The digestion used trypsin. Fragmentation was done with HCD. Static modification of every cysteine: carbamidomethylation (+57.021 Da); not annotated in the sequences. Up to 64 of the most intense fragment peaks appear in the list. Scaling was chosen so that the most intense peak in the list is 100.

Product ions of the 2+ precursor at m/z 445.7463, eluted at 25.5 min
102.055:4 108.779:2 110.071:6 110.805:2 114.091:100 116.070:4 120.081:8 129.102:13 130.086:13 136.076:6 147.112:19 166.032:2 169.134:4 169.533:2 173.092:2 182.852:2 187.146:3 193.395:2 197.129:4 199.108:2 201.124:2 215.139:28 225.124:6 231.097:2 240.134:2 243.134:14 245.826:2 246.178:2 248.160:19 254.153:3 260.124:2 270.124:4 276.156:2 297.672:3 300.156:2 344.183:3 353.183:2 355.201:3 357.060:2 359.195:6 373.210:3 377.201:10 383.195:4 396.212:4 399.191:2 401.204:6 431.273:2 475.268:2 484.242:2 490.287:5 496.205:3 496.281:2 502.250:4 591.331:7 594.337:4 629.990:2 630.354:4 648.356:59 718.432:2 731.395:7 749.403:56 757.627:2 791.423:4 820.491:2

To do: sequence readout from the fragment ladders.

With a charge of 2+, the precursor at m/z 445.7463 amounts to 889.478 Da as a neutral molecule.

y series, reading in from the C-terminus, initial value water plus a proton (19.018):
y1 147.112: +128.094 = K
y2 248.160: +101.048 = T
y3 377.201: +129.041 = E
y4 490.287: +113.086 = L/I
y5 591.331: +101.044 = T
y6 648.356: +57.025 = G
y7 749.403: +101.047 = T
Spacing between the final y ion and MH+: 141.08 = V with the terminal +42.01

b ladder, read from the N-terminal end, beginning with a proton (1.007):
b2 243.134: +242.127 = a gap that could be E + L/I, or K + N
b3 300.156: +57.022 = G
b4 401.204: +101.048 = T

Matched to [Acetyl]-VTGTLETK, 889.476 Da calc. These steps cannot tell L from I.

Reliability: secure, 99%
What each peak is: 114.091 [a1]; 648.356 [y6]; 749.403 [y7]; 215.139 [a2]; 248.160 [y2]; 147.112 [y1]; 243.134 [b2]; 129.102 [y1-H2O]; 130.086 [y1-NH3]; 377.201 [y3]; 591.331 [y5]; 731.395 [y7-H2O]; 401.204 [b4]; 359.195 [y3-H2O]; 225.124 [b2-H2O]; 490.287 [y4]; 102.055 [Imm-E]; 383.195 [b4-H2O]; 373.210 [a4]; 344.183 [TLE internal]; 260.124 [TGT internal]; 496.281 [b5-H2O]; 300.156 [b3]; 231.097 [ET internal]